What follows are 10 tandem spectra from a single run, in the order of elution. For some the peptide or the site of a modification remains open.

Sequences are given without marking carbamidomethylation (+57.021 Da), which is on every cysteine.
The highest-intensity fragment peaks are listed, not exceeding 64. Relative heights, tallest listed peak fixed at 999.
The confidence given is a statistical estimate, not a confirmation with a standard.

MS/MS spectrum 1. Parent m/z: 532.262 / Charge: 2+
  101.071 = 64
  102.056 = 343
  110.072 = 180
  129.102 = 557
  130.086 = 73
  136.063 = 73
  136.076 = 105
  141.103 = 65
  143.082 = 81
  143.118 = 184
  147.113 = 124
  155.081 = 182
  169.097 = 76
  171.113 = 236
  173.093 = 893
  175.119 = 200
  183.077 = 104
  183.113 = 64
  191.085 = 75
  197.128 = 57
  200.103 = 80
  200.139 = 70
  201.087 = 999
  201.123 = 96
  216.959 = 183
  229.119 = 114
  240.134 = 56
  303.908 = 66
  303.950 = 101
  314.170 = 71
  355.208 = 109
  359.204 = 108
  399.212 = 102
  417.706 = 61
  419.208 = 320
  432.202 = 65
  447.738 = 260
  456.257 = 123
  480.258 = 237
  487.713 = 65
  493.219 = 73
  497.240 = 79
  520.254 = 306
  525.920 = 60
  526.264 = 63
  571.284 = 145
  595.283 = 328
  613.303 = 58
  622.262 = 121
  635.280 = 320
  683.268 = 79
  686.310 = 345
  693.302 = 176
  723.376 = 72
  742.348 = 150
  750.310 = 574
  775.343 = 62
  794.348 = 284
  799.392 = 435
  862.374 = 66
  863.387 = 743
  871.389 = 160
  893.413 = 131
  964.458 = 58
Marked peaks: 175.119 = y(1); 493.219 = y(4); 622.262 = y(5); 693.302 = y(6); 794.348 = y(7); 893.413 = y(8); 964.458 = y(9); 171.113 = b(2); 871.389 = b(9)-H2O; 143.118 = a(2); 102.056 = immonium E
Possible identities:
* VAVTAEACSR, probability 0.90
Modified residues: only the fixed ones
Elemental formula: C42H74N14O16S
Monoisotopic mass: 1062.5128 Da
From protein: TNF receptor-associated factor 2 (Traf2, P39429)
Protein's organism: Mus musculus
Apparently also in the isolation window: AELDDTPM[Oxidation]R/2 at m/z 532.24, with 201.087 = b(2); 314.170 = b(3); 419.208 = y(3); 520.254 = y(4); 635.280 = y(5); 750.310 = y(6)

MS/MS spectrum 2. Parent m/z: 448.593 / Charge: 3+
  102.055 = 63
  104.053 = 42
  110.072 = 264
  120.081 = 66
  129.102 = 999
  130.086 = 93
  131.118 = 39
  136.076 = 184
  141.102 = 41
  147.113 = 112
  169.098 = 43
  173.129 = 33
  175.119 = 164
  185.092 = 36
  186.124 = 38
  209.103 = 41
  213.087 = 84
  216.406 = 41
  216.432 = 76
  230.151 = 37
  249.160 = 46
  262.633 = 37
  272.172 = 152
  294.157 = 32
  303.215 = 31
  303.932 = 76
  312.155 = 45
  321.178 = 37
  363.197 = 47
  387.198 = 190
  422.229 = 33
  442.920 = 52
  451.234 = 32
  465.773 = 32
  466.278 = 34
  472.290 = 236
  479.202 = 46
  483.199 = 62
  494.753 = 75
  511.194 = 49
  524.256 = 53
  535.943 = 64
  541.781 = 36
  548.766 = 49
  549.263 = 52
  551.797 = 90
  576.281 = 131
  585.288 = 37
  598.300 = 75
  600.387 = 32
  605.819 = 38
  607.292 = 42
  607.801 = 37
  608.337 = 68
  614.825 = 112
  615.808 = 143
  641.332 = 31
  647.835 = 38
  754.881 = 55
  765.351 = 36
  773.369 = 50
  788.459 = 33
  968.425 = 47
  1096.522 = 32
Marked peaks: 175.119 = y(1); 472.290 = y(4); 600.387 = y(5); 788.459 = y(7); 465.773 = y(9) 2+; 551.797 = y(11) 2+; 608.337 = y(12) 2+; 141.102 = b(3)-H2O 2+; 442.920 = parent-NH3 3+; 466.278 = y(9) 2+ isotope
Possible identities:
* KLGDAASTKPSIR, probability 0.90
Modified residues: none
Elemental formula: C57H102N18O19
Monoisotopic mass: 1342.7569 Da
From protein: Coiled-coil domain-containing protein 85C (Ccdc85c, E9Q6B2)
Protein's organism: Mus musculus

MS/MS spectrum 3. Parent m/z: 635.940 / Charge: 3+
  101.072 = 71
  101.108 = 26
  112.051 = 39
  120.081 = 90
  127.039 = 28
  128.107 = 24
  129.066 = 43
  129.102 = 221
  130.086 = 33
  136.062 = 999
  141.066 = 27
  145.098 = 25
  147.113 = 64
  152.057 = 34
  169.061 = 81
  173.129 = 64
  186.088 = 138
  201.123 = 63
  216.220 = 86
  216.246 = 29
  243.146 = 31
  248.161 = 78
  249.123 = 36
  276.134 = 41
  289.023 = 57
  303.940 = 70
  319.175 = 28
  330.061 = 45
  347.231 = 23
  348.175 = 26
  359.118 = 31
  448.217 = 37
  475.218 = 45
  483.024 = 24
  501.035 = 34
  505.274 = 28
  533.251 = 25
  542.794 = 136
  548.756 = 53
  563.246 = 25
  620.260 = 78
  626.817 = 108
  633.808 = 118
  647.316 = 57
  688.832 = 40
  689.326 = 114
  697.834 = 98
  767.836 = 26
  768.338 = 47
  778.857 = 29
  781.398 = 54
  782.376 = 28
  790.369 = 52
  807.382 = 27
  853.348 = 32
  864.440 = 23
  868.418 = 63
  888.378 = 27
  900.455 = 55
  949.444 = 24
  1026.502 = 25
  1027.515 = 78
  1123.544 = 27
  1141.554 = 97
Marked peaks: 147.113 = y(1); 888.378 = y(7); 853.348 = y(15) 2+; 201.123 = b(2); 129.102 = y(1)-H2O; 130.086 = y(1)-NH3; 173.129 = a(2); 101.108 = immonium K
Possible identities:
* VTAGTSNEEECWNGHSK, probability 0.60

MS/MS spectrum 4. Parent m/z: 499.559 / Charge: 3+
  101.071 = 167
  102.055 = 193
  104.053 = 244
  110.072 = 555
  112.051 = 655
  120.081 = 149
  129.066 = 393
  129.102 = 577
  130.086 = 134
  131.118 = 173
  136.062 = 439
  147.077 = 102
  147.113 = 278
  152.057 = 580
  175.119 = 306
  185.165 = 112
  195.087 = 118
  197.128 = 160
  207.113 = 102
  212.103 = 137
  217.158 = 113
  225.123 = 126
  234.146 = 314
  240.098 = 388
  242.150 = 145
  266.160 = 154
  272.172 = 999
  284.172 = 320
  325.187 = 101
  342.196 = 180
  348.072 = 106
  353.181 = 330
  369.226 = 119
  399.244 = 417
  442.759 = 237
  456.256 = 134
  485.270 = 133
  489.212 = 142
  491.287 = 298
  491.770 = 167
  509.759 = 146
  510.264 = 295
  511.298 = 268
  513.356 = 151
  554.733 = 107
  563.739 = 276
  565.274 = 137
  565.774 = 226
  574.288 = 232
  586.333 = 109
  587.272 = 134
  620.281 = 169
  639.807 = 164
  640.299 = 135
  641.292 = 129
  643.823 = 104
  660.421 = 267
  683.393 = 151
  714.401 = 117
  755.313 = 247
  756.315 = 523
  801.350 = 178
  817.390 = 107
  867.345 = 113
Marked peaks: 147.113 = y(1); 284.172 = y(2); 801.350 = y(6); 563.739 = y(9) 2+; 620.281 = y(10) 2+; 129.102 = y(1)-H2O; 130.086 = y(1)-NH3; 266.160 = y(2)-H2O; 489.212 = y(8)-H2O 2+; 554.733 = y(9)-H2O 2+; 240.098 = b(2)-H2O; 353.181 = b(3)-H2O; 102.055 = a(1); 101.071 = immonium Q; 104.053 = immonium M; 110.072 = immonium H
Possible identities:
* EQLMGHSEWDHK, probability 0.90
Modified residues: none
Elemental formula: C64H93N19O21S
Monoisotopic mass: 1495.6514 Da
From protein: cGMP-inhibited 3',5'-cyclic phosphodiesterase 3A (Pde3a, Q9Z0X4)
Protein's organism: Mus musculus

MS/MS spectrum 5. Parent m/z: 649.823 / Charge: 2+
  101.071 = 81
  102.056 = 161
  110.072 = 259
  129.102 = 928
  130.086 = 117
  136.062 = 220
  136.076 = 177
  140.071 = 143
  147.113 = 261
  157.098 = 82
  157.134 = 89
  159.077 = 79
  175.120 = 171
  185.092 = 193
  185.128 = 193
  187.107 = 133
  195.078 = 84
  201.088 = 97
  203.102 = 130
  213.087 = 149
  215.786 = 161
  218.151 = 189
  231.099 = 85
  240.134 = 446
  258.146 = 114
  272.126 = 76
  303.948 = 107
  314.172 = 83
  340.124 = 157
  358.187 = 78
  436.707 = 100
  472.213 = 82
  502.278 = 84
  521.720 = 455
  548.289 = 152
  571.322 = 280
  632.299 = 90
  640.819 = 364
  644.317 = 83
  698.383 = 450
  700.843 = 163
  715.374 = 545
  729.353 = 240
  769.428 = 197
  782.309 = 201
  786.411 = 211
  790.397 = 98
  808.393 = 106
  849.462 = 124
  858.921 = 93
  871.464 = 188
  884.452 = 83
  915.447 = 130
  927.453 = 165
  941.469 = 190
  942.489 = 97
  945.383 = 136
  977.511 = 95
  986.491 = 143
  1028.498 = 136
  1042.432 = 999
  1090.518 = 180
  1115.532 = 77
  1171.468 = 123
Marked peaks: 175.120 = y(1); 698.383 = y(6); 769.428 = y(7); 884.452 = y(8); 941.469 = y(9); 1028.498 = y(10); 157.098 = b(2); 129.102 = a(2); 640.819 = parent-H2O 2+; 102.056 = immonium E
Possible identities:
* VGNSGDAPELSPR, probability 0.99
Modified residues: none
Elemental formula: C53H87N17O21
Monoisotopic mass: 1297.6262 Da
From protein: Leucine zipper protein 1 (Luzp1, Q8R4U7)
Protein's organism: Mus musculus

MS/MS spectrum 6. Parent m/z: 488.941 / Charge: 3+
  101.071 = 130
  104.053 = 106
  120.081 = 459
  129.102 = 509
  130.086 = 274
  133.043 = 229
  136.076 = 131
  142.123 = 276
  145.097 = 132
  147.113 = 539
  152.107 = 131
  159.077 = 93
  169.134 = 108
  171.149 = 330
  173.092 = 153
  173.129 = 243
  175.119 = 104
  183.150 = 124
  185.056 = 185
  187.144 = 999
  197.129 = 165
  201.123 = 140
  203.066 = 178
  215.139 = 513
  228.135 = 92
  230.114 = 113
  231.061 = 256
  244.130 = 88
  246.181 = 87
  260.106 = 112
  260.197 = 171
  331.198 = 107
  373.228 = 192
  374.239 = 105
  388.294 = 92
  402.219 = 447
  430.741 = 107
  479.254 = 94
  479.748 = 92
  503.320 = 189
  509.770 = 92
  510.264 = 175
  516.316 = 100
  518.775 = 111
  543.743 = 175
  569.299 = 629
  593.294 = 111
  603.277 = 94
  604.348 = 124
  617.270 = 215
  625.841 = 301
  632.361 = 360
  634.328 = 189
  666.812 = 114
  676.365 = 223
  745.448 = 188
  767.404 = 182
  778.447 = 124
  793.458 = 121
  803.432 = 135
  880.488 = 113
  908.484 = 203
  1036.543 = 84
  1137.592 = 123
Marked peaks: 147.113 = y(1); 246.181 = y(2); 793.458 = y(7); 908.484 = y(8); 1036.543 = y(9); 518.775 = y(9) 2+; 1137.592 = y(10); 569.299 = y(10) 2+; 625.841 = y(11) 2+; 676.365 = y(12) 2+; 215.139 = b(2); 129.102 = y(1)-H2O; 130.086 = y(1)-NH3; 509.770 = y(9)-H2O 2+; 510.264 = y(9)-NH3 2+; 197.129 = b(2)-H2O; 187.144 = a(2); 101.071 = immonium Q; 120.081 = immonium F
Possible identities:
* LTITQDGNKFTVK, probability 0.99
Modified residues: none
Elemental formula: C65H109N17O21
Monoisotopic mass: 1463.7984 Da
From protein: Fatty acid-binding protein, intestinal (Fabp2, P55050)
Protein's organism: Mus musculus

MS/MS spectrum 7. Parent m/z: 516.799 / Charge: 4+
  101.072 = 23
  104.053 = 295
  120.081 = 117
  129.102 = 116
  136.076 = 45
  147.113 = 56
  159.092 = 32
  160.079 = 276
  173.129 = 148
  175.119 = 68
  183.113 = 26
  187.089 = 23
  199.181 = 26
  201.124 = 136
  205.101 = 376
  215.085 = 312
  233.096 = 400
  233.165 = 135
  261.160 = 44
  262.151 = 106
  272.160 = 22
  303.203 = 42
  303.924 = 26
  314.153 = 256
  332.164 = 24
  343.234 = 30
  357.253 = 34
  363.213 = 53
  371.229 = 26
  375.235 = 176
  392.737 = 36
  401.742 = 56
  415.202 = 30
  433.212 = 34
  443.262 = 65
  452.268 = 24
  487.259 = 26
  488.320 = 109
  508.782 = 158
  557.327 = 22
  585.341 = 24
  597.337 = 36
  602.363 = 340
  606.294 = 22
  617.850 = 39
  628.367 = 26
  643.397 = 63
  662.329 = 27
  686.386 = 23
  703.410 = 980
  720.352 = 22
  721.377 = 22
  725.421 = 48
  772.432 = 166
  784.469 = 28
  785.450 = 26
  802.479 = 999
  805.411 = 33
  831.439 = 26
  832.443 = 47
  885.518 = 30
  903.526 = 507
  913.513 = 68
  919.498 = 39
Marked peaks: 147.113 = y(1); 357.253 = y(3); 557.327 = y(5); 628.367 = y(6); 725.421 = y(7); 363.213 = y(7) 2+; 129.102 = y(1)-H2O; 101.072 = immonium Q
Possible identities:
* KVNEIKDILAQSPAAEPLK, probability 0.90
Modified residues: none
Elemental formula: C92H158N24O29
Monoisotopic mass: 2063.1627 Da
From protein: Laminin subunit beta-1 (Lamb1, P02469)
Protein's organism: Mus musculus
Apparently also in the isolation window: MTVTNLLSR/2 at m/z 517.79, with 175.119 = y(1); 233.096 = b(2); 262.151 = y(2); 332.164 = b(3); 375.235 = y(3); 433.212 = b(4); 488.320 = y(4); 602.363 = y(5); 703.410 = y(6); 802.479 = y(7); 903.526 = y(8)

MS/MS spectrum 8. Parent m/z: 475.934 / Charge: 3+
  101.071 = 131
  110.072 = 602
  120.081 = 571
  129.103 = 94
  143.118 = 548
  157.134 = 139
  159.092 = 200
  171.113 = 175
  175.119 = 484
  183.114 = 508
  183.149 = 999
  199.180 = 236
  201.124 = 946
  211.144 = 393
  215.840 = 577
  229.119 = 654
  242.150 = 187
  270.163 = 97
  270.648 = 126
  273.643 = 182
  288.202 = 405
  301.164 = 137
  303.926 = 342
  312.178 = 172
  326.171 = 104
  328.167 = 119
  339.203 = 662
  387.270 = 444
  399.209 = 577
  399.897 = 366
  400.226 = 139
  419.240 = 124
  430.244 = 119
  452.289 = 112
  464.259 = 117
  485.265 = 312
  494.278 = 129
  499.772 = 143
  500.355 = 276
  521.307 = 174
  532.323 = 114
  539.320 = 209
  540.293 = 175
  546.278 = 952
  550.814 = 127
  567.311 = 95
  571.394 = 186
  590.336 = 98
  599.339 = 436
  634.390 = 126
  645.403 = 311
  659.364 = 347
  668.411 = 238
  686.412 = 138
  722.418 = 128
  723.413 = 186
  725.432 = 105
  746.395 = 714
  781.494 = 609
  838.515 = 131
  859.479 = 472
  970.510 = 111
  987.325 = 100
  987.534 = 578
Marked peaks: 175.119 = y(1); 312.178 = y(2); 399.209 = y(3); 546.278 = y(4); 273.643 = y(4) 2+; 659.364 = y(5); 746.395 = y(6); 859.479 = y(7); 430.244 = y(7) 2+; 987.534 = y(8); 494.278 = y(8) 2+; 550.814 = y(9) 2+; 599.339 = y(10) 2+; 399.897 = y(10) 3+; 229.119 = b(2); 326.171 = b(3); 567.311 = b(5); 970.510 = y(8)-NH3; 485.265 = y(8)-H2O 2+; 590.336 = y(10)-H2O 2+; 201.124 = a(2); 539.320 = a(5); 183.149 = internal-PI-CO; 211.144 = internal-PI; 242.150 = internal-IQ; 339.203 = internal-PIQ; 452.289 = internal-PIQL; 101.071 = immonium Q; 110.072 = immonium H; 120.081 = immonium F
Possible identities:
* LDPIQLSIFSHR, probability 0.99
Modified residues: none
Elemental formula: C65H104N18O18
Monoisotopic mass: 1424.7776 Da
From protein: 5-oxoprolinase (Oplah, Q8K010)
Protein's organism: Mus musculus

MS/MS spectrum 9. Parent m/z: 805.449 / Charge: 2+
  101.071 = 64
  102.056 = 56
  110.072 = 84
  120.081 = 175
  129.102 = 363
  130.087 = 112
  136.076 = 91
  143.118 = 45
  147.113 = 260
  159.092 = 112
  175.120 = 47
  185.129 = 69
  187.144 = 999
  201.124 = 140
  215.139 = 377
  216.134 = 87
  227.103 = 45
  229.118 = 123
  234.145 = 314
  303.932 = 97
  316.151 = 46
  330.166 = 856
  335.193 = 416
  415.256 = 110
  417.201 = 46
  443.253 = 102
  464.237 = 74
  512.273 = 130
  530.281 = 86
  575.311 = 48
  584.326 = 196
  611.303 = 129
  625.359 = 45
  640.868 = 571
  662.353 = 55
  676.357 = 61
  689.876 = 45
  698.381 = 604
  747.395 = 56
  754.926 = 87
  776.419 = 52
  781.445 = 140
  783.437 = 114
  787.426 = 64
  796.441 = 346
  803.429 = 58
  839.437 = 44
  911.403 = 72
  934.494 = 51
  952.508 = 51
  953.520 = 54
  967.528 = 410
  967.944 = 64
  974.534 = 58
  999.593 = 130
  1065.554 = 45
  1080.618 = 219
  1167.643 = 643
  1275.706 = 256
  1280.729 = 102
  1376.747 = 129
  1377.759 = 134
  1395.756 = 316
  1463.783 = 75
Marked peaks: 147.113 = y(1); 1080.618 = y(8); 1167.643 = y(9); 584.326 = y(9) 2+; 1280.729 = y(10); 640.868 = y(10) 2+; 1395.756 = y(11); 698.381 = y(11) 2+; 754.926 = y(12) 2+; 215.139 = b(2); 330.166 = b(3); 443.253 = b(4); 530.281 = b(5); 1463.783 = b(12); 129.102 = y(1)-H2O; 130.087 = y(1)-NH3; 1377.759 = y(11)-H2O; 689.876 = y(11)-NH3 2+; 512.273 = b(5)-H2O; 187.144 = a(2); 415.256 = a(4); 796.441 = parent-H2O 2+; 201.124 = internal-IS; 216.134 = internal-KS; 229.118 = internal-ID; 316.151 = internal-DIS; 101.071 = immonium Q; 136.076 = immonium Y; 159.092 = immonium W
Possible identities:
* TIDISQKYWKSIK, probability 0.45
* TIDIQSKYWKSIK, probability 0.25
* TIDIQSKYWKISK, probability 0.05
These differ by one swap of neighbours.

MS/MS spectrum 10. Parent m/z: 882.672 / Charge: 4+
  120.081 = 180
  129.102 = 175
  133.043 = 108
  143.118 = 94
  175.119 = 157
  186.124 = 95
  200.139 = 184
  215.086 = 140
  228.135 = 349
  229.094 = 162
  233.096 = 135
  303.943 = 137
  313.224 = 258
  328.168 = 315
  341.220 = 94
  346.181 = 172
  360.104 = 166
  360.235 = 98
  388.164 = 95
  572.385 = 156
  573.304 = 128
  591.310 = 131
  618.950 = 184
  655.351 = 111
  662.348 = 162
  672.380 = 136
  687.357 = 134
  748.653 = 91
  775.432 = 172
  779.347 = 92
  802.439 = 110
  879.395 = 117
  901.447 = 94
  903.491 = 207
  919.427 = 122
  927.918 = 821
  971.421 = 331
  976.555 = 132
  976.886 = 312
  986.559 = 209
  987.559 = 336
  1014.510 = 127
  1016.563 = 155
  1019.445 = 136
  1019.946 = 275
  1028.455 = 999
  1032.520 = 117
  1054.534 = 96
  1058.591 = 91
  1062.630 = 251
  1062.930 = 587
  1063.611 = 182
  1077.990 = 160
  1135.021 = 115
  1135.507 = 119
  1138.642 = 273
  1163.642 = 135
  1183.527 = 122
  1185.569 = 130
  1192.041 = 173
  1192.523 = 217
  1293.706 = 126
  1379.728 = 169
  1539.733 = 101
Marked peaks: 175.119 = y(1); 360.235 = y(3); 572.385 = y(5); 802.439 = y(7); 1054.534 = y(9); 1185.569 = y(10); 779.347 = y(14) 2+; 879.395 = y(16) 2+; 927.918 = y(17) 2+; 618.950 = y(17) 3+; 971.421 = y(18) 2+; 1028.455 = y(19) 2+; 1077.990 = y(20) 2+; 1135.021 = y(21) 2+; 1192.041 = y(22) 2+; 233.096 = b(2); 346.181 = b(3); 573.304 = b(5); 672.380 = b(6); 919.427 = b(8); 1032.520 = b(9); 1019.445 = y(19)-H2O 2+; 1019.946 = y(19)-NH3 2+; 1183.527 = y(22)-NH3 2+; 215.086 = b(2)-H2O; 328.168 = b(3)-H2O; 655.351 = b(6)-NH3; 1014.510 = b(9)-H2O; 186.124 = internal-GK; 200.139 = internal-LN-CO; 228.135 = internal-LN; 229.094 = internal-NN; 341.220 = internal-LLN; 133.043 = immonium C(cam)
Possible identities:
* MTLLNVCSLINNVNSPAEEAGDMHDDDLVGKR, probability 0.99
Modified residues: only the fixed ones
Elemental formula: C145H239N43O53S3
Monoisotopic mass: 3526.6491 Da
From protein: Neurotensin/neuromedin N (Nts, Q9D3P9)
Protein's organism: Mus musculus

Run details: Sample origin: Mus musculus. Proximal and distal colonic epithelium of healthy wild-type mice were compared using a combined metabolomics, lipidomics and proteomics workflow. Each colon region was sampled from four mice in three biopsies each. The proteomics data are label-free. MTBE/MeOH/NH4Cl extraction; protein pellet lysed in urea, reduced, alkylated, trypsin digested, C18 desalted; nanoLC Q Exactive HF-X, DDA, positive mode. Conditions of this sample: genotype: wild type; health: healthy. Cleavage enzyme: trypsin. Fragment spectra were generated by HCD and measured on Q Exactive HF-X.